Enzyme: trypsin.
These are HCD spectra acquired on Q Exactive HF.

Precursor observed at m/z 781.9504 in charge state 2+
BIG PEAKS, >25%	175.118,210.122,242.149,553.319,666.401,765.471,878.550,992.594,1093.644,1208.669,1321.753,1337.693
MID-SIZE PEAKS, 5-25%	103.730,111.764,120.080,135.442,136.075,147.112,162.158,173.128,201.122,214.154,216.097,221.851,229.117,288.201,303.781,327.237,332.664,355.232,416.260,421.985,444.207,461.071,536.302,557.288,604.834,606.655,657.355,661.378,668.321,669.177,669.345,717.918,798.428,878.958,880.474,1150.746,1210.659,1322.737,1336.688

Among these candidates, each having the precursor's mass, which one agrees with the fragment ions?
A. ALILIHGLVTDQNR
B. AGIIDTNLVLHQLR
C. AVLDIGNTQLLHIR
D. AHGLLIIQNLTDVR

B, which is AGIIDTNLVLHQLR. Count of matched b and y ions: 1 for A, 17 for B, 2 for C and 2 for D.

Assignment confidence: very high
Fragment matches: y1 (175.118); int ID-CO (201.122); a3 (214.154); int TN (216.097); int ID (229.117); b3 (242.149); y2 (288.201); a4 (327.237); b4 (355.232); y3 (416.260); int IDTN (444.207); y4 (553.319); y10^2 (604.834); y11^2 (661.378); y5 (666.401); b7-NH3 (668.321); y12^2 (717.918); y6 (765.471); b8 (798.428); y7 (878.550); b9-NH3 (880.474); y8 (992.594); y9 (1093.644); y10 (1208.669); y11 (1321.753)